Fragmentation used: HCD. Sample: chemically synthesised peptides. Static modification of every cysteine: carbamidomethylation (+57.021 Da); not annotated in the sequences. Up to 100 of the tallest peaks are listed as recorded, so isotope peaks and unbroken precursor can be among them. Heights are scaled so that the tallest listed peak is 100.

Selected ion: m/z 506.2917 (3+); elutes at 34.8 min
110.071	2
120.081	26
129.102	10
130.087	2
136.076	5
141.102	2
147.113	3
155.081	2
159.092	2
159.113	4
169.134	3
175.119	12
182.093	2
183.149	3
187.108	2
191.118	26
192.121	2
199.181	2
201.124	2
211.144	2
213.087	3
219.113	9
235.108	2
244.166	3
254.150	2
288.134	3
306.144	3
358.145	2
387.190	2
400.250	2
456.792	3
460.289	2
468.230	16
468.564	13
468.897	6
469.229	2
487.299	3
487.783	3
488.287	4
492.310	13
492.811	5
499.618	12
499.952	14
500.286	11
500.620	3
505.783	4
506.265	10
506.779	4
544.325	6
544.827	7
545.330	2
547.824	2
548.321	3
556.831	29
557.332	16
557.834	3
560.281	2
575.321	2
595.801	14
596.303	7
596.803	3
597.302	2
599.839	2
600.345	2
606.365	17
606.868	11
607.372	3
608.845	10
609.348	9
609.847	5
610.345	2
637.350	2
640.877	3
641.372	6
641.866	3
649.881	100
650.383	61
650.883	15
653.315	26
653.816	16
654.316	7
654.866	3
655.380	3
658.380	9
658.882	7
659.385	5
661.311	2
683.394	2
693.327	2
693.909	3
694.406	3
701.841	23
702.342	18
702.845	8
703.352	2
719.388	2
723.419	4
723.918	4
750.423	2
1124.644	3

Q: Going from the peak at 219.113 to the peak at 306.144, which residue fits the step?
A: The match is serine (S): gap 87.031, residue mass 87.032.

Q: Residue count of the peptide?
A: The peptide is 14 residues long.

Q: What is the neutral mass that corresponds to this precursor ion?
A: Result 1515.853 Da; calc: (m/z − 1.00728) × 3.

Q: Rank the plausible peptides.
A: AFSVEALVGRPSKR - confident

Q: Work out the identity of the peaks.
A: y1 175.12, y4 487.30, y7 2+ 400.25, y8 2+ 456.79, y9 2+ 492.31, y10 2+ 556.83, y11 2+ 606.37, y12 2+ 649.88, y13 2+ 723.42, b2 219.11, b3 306.14, y6-NH3 683.39, y10-H2O 2+ 547.82, y10-NH3 2+ 548.32, y12-H2O 2+ 640.88, y12-NH3 2+ 641.37, b3-H2O 288.13, a2 191.12, internal SV-CO 159.11, internal SV 187.11, internal FS 235.11, internal SVEA 387.19, imm F 120.08, a2 M+1 192.12, y9 2+ M+1 492.81, y10 2+ M+1 557.33, y10 2+ M+2 557.83, y11 2+ M+1 606.87, y11 2+ M+2 607.37, y12 2+ M+1 650.38, y12 2+ M+2 650.88, y13 2+ M+1 723.92

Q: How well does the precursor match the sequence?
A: Against the calculated m/z of 506.2913, the error is +0.7 ppm.